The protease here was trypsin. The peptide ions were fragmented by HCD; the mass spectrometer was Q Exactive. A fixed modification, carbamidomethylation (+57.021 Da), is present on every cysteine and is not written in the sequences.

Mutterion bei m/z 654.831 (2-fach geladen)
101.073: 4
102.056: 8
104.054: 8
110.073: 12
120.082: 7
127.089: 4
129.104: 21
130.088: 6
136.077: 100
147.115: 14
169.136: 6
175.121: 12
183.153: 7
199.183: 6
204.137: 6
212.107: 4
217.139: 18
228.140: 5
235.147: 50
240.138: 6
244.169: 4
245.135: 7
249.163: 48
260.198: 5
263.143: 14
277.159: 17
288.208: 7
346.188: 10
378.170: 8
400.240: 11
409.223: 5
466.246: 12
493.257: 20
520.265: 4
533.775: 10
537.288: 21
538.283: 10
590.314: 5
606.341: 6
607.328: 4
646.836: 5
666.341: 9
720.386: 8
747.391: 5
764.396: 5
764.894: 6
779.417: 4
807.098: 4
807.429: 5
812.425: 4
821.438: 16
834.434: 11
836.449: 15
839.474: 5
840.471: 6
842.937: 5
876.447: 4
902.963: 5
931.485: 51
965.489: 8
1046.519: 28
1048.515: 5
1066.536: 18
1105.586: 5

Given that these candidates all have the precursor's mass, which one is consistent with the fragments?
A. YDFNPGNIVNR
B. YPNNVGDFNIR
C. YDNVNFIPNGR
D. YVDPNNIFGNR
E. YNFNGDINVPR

Option: D; peptide: YVDPNNIFGNR. Tally of matched b and y ions: 1 for A, 3 for B, 3 for C, 11 for D and 1 for E.

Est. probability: 99%
Identified fragments: {"y1+": 175.121, "y3+": 346.188, "y4+": 493.257, "y5+": 606.341, "y6+": 720.386, "y7+": 834.434, "y8+": 931.485, "y8++": 466.246, "y9+": 1046.519, "b2+": 263.143, "b3+": 378.170, "a2+": 235.147, "internal PN": 212.107, "F immonium": 120.082, "Y immonium": 136.077}